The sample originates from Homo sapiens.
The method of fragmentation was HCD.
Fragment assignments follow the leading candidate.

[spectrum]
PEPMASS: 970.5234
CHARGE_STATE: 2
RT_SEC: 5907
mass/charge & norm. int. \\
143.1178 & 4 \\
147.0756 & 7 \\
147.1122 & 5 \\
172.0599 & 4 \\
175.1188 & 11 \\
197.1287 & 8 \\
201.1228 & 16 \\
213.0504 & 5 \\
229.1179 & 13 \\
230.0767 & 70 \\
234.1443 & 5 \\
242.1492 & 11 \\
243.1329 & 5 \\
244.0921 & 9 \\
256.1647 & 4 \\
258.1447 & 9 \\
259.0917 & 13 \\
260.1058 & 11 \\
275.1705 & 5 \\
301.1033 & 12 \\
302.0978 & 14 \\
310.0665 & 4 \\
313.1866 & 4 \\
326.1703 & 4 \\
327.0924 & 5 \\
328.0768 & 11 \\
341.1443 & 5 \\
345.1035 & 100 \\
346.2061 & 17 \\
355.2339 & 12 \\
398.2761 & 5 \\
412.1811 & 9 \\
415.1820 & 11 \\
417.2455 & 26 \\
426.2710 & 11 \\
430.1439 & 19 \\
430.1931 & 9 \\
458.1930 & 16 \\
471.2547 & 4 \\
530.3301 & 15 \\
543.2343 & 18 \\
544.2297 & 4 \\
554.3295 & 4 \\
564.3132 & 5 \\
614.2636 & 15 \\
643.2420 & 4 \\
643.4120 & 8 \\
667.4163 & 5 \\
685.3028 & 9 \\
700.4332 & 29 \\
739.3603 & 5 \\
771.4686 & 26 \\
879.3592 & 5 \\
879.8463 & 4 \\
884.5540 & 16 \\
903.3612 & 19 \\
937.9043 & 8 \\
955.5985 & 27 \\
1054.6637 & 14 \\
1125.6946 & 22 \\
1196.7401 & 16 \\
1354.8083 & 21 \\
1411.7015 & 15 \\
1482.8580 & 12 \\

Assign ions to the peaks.
mz,ion
147.11,y1 +K
275.17,y2 +Q
346.21,y3 +A
417.25,y4 +A
530.33,y5 +L
643.41,y6 +L
700.43,y7 +G
771.47,y8 +A
884.55,y9 +L
955.60,y10 +A
1054.66,y11 +V
1125.69,y12 +A
1196.74,y13 +A
1354.81,y15 +GT
1482.86,y16 +Q
230.08,b2 +ND
345.10,b3 +D
458.19,b4 +I
258.14,y2-NH3
213.05,b2-NH3
327.09,b3-H2O
328.08,b3-NH3
430.19,a4
201.12,internal DI-CO
229.12,internal DI
242.15,internal IQ
256.16,internal ALA
313.19,internal AAVA
355.23,internal AVAL

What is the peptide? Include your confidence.
1. NDDIQGTAAVALAGLLAAQK (prob. 99%)

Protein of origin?
NAD-dependent malic enzyme, mitochondrial (ME2, P23368), residues 277 to 296.

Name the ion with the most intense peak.
m/z 345.1035 represents b3, namely the first 3 residues (NDD), charge 1+.

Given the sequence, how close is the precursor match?
Error -2.7 ppm vs. calculated m/z 970.5260.